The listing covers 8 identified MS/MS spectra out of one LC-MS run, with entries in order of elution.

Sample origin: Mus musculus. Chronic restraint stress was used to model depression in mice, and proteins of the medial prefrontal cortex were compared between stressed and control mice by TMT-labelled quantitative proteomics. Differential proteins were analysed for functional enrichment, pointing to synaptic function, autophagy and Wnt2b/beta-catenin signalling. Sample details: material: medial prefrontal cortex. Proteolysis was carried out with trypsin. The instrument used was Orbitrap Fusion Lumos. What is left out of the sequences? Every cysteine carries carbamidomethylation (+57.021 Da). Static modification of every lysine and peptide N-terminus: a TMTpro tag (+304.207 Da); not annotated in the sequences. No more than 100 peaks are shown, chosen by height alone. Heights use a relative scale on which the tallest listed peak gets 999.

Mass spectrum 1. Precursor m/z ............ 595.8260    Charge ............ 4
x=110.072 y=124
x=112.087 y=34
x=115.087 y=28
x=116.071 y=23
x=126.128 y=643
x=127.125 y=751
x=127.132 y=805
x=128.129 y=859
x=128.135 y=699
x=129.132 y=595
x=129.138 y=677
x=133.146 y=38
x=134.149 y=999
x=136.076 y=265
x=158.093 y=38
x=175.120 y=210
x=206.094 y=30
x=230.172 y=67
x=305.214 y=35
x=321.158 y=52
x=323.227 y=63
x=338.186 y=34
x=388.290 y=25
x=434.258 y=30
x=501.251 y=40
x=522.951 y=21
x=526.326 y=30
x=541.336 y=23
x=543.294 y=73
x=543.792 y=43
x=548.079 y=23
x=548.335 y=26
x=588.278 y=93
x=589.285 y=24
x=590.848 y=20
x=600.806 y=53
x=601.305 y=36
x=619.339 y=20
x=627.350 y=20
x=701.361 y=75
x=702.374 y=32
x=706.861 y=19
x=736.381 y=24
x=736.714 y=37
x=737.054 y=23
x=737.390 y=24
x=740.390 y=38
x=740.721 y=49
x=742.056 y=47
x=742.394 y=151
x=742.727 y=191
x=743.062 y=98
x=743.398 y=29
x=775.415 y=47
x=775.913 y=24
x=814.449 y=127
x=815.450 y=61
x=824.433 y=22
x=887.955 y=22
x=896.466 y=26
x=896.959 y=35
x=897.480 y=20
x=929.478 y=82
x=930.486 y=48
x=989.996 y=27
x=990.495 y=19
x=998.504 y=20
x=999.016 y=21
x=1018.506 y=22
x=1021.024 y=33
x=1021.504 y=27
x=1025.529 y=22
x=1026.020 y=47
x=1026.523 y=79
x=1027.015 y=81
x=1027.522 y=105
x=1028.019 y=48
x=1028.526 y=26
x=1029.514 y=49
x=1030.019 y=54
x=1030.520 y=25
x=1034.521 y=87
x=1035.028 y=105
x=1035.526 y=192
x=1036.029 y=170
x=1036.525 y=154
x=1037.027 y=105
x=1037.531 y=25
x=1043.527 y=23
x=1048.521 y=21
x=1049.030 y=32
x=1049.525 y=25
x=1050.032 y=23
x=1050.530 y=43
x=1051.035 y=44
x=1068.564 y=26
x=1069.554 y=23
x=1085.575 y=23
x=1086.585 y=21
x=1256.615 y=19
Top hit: EGQKEDRDILSYYR (99%)
Fragment matches: 112.09: immonium R-NH3 | 126.13: reporter ion | 127.13: reporter ion | 127.13: reporter ion | 128.13: reporter ion | 128.14: reporter ion | 129.13: reporter ion | 129.14: reporter ion | 133.15: reporter ion | 134.15: reporter ion | 136.08: immonium Y | 158.09: y1-NH3 | 175.12: y1 | 305.21: intact tag | 321.16: y2-NH3 | 338.19: y2 | 434.26: b1 | 501.25: y3 | 522.95: b8³⁺ | 526.33: b4²⁺ | 543.29: y8²⁺ | 543.79: y8²⁺ M+1 | 588.28: y4 | 589.29: y4 M+1 | 590.85: b5²⁺ | 600.81: y9²⁺ | 601.31: y9²⁺ M+1 | 619.34: b3 | 627.35: b11³⁺ | 701.36: y5 | 775.42: b8-NH3²⁺ | 775.91: b8-NH3²⁺ M+1 | 814.45: y6 | 815.45: y6 M+1 | 929.48: y7 | 930.49: y7 M+1 | 1068.56: y8-NH3 | 1085.58: y8 | 1086.59: y8 M+1

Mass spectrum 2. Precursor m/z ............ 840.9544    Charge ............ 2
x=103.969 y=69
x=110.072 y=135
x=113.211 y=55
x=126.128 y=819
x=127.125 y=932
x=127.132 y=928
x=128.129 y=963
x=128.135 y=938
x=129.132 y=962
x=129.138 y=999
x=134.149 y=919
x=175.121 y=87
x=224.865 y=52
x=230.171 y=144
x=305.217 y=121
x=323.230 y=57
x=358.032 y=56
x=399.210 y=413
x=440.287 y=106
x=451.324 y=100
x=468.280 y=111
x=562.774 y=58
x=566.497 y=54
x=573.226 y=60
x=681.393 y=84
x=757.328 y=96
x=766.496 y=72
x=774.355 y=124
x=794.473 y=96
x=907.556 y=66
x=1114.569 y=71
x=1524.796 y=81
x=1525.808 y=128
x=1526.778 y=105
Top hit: YVNILPYDHSR (90%)
Fragment matches: 110.07: immonium H | 126.13: reporter ion | 127.13: reporter ion | 127.13: reporter ion | 128.13: reporter ion | 128.14: reporter ion | 129.13: reporter ion | 129.14: reporter ion | 134.15: reporter ion | 175.12: y1 | 305.22: intact tag | 399.21: y3 | 440.29: a1 | 468.28: b1 | 681.39: b3 | 757.33: y6-NH3 | 774.36: y6 | 794.47: b4 | 907.56: b5 | 1114.57: y9

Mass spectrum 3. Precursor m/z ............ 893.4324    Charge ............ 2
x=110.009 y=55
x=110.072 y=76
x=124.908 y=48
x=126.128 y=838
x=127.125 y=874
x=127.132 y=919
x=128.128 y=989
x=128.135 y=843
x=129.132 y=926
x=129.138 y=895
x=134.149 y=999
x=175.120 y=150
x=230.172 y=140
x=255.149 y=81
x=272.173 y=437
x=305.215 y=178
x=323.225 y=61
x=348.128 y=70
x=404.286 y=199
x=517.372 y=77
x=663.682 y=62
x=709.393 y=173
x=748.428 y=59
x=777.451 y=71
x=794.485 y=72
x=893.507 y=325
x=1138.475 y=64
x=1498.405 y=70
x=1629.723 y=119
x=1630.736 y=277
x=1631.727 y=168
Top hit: VIMEMSTCEEPR (90%)
Fragment matches: 126.13: reporter ion | 127.13: reporter ion | 127.13: reporter ion | 128.13: reporter ion | 128.14: reporter ion | 129.13: reporter ion | 129.14: reporter ion | 134.15: reporter ion | 175.12: y1 | 255.15: y2-NH3 | 272.17: y2 | 305.22: intact tag | 404.29: b1 | 517.37: b2 | 777.45: b4

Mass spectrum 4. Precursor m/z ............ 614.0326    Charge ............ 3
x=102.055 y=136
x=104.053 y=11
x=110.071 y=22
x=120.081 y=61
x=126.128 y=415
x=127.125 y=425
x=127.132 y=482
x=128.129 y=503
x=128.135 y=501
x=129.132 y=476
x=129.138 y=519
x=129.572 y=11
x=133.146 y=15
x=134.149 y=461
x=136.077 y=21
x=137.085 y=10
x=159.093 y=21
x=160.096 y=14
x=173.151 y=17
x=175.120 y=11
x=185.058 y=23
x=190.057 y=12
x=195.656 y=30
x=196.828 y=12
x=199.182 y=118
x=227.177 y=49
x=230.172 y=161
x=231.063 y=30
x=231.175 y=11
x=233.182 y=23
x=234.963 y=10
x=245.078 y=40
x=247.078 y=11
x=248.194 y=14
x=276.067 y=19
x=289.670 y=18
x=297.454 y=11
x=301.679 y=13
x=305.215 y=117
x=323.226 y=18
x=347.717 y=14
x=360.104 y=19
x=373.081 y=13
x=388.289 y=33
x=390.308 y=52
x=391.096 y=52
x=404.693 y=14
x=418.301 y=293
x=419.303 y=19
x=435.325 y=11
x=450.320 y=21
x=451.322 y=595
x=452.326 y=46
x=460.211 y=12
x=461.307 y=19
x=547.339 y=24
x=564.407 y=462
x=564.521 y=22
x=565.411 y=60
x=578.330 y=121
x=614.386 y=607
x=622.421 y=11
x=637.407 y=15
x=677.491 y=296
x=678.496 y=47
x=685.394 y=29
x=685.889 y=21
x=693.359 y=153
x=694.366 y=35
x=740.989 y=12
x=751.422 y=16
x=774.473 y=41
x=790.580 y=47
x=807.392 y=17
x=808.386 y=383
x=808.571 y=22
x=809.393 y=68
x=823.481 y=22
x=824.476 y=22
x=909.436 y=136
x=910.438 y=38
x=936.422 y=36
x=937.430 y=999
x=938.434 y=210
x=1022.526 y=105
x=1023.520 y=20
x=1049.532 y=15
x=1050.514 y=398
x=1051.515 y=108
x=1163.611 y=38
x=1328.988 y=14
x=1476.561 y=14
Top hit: ICDDELILIK (99%)
Fragment matches: 102.06: immonium E | 126.13: reporter ion | 127.13: reporter ion | 127.13: reporter ion | 128.13: reporter ion | 128.14: reporter ion | 129.13: reporter ion | 129.14: reporter ion | 133.15: reporter ion | 134.15: reporter ion | 199.18: internal LI-CO | 227.18: internal LI | 231.06: internal DD | 245.08: internal DE | 276.07: internal CD | 305.22: intact tag | 360.10: internal DDE | 390.31: a1 | 391.10: internal CDD | 418.30: b1 | 419.30: b1 M+1 | 451.32: y1 | 452.33: y1 M+1 | 564.41: y2 | 565.41: y2 M+1 | 578.33: b2 | 677.49: y3 | 678.50: y3 M+1 | 693.36: b3 | 694.37: b3 M+1 | 790.58: y4 | 808.39: b4 | 809.39: b4 M+1 | 909.44: a5 | 910.44: a5 M+1 | 937.43: b5 | 938.43: b5 M+1 | 1022.53: a6 | 1050.51: b6 | 1051.52: b6 M+1

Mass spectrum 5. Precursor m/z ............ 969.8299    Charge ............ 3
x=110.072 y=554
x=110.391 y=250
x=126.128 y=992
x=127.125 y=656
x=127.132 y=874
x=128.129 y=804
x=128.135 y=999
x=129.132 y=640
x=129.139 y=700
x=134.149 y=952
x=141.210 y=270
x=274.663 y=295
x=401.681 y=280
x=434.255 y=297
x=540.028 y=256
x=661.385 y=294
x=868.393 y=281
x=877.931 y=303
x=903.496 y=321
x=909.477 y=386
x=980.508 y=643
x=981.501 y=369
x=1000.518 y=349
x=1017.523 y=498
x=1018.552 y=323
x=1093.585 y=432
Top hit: ELNNQNPWTFEHIATANMFGIR (90%)
Fragment matches: 110.07: immonium H | 126.13: reporter ion | 127.13: reporter ion | 127.13: reporter ion | 128.13: reporter ion | 128.14: reporter ion | 129.13: reporter ion | 129.14: reporter ion | 134.15: reporter ion | 434.26: b1 | 661.39: b3 | 903.50: b5 | 909.48: y8 | 980.51: y9 | 1000.52: b6-NH3 | 1017.52: b6 | 1093.59: y10

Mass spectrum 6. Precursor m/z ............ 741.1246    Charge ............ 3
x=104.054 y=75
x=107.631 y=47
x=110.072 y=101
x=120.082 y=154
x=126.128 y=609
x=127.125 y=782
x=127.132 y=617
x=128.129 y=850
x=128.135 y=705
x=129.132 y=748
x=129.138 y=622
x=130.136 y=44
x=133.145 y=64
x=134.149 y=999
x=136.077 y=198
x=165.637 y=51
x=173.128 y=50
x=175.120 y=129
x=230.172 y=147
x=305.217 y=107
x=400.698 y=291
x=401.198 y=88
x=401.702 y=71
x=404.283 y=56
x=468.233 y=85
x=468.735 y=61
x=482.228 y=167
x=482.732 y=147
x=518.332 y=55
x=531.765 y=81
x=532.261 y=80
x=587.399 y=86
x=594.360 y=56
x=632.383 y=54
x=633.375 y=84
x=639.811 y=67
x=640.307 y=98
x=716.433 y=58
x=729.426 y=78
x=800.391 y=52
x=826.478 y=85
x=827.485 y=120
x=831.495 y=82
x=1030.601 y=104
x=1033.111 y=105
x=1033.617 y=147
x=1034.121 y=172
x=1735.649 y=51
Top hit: VNLAELEKEVSILR (90%)
Fragment matches: 126.13: reporter ion | 127.13: reporter ion | 127.13: reporter ion | 128.13: reporter ion | 128.14: reporter ion | 129.13: reporter ion | 129.14: reporter ion | 130.14: reporter ion | 133.15: reporter ion | 134.15: reporter ion | 175.12: y1 | 305.22: intact tag | 404.28: b1 | 518.33: b2 | 587.40: y5 | 716.43: y6 | 831.50: b5

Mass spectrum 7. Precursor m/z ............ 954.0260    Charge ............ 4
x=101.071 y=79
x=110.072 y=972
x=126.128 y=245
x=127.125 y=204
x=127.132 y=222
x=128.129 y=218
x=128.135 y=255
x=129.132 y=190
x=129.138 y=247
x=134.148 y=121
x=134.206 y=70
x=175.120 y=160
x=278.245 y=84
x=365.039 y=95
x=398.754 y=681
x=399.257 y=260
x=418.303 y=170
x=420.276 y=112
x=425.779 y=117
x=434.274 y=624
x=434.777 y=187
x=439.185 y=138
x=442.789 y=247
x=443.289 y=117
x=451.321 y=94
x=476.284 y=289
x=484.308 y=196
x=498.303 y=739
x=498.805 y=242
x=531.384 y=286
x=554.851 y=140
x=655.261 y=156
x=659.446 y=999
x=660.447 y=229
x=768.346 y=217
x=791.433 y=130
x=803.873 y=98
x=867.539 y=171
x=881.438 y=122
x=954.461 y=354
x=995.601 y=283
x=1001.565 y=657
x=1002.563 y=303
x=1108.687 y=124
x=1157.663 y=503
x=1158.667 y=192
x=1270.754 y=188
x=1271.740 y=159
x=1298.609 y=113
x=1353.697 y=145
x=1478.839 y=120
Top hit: LIQHAQIPPEDSEIITNMAHLGVPIVTDSTLR (90%)
Fragment matches: 101.07: immonium Q | 110.07: immonium H | 126.13: reporter ion | 127.13: reporter ion | 127.13: reporter ion | 128.13: reporter ion | 128.14: reporter ion | 129.13: reporter ion | 129.14: reporter ion | 134.15: reporter ion | 175.12: y1 | 398.75: b4²⁺ | 399.26: b4²⁺ M+1 | 418.30: b1 | 434.27: b5²⁺ | 434.78: b5²⁺ M+1 | 439.19: internal PPED | 476.28: y4 | 498.30: b6²⁺ | 498.81: b6²⁺ M+1 | 531.38: b2 | 554.85: b7²⁺ | 655.26: internal PPEDSE | 659.45: b3 | 660.45: b3 M+1 | 791.43: y7 | 867.54: b5 | 995.60: b6 | 1001.57: y9 | 1002.56: y9 M+1 | 1108.69: b7 | 1157.66: y11 | 1158.67: y11 M+1 | 1270.75: y12 | 1478.84: y14

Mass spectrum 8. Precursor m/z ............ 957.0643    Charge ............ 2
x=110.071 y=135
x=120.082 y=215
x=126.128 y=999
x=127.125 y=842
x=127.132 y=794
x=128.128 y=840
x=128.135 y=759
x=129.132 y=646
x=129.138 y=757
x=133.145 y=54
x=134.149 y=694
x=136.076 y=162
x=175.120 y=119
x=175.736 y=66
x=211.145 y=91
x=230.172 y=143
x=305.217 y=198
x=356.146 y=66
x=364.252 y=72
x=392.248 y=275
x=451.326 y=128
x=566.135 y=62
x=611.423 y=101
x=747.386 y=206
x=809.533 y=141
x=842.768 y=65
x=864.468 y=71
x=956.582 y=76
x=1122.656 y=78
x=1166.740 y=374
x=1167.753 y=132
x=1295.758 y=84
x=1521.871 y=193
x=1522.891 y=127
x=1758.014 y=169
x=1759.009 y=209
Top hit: SPEEPLFPTPLLLR (90%)
Fragment matches: 120.08: immonium F | 126.13: reporter ion | 127.13: reporter ion | 127.13: reporter ion | 128.13: reporter ion | 128.14: reporter ion | 129.13: reporter ion | 129.14: reporter ion | 133.15: reporter ion | 134.15: reporter ion | 175.12: y1 | 211.15: internal PL | 305.22: intact tag | 356.15: internal PEE | 364.25: a1 | 392.25: b1 | 611.42: y5 | 747.39: b4 | 809.53: y7 | 1166.74: y10 | 1167.75: y10 M+1 | 1295.76: y11 | 1521.87: y13